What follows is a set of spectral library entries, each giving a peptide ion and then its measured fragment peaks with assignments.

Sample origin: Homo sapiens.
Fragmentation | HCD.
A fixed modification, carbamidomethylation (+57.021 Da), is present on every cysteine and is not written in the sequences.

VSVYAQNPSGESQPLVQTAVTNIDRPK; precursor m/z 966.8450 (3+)
101.072 13 immonium Q
136.077 24 immonium Y
169.098 8 b2-H2O+
171.077 4
183.151 7 int. PL-CO
187.109 12 b2+
200.104 9 int. AQ
211.145 4 int. PL
216.099 4 int. SQ
235.109 13 int. YA
235.146 9 int. VY-CO
243.110 4 int. QN
244.167 6 y2+
263.140 7 int. VY
268.167 29 b3-H2O+
286.178 14 b3+
314.148 6 int. AQN
332.162 7 int. SVY-H2O
350.173 12 int. SVY
363.168 12 int. YAQ
371.159 18 int. PSGE
400.269 30 y3+
403.200 17
421.211 11 int. SVYA
421.247 7
438.273 4 int. QPLV
475.218 6
477.214 3 int. YAQN
485.203 3
486.240 3
515.298 8 y4+
520.282 4 b5+
531.261 4
568.240 7
586.250 14 int. PSGESQ
628.383 3 y5+
671.384 3 y12++
742.422 8 y6+
745.359 3 b7-NH3+
762.383 7 b7+
776.449 20 y14++
796.386 8
843.475 20 y7+
883.996 6 y16++
884.495 10 y16++ M+1
895.458 3
942.540 11 y8+
947.496 3
977.527 8
1013.581 12 y9+
1020.549 3 y19++
1060.068 3 y20-H2O++
1060.564 7 y20-NH3++
1069.073 65 y20++
1069.574 100 y20++ M+1
1114.626 17 y10+
1118.077 3
1126.091 14 y21++
1181.609 9 y22-NH3++
1190.120 3 y22++
1225.654 13 y23++
1242.687 30 y11+
1341.755 12 y12+
1551.898 34 y14+
Chance of being right: 99%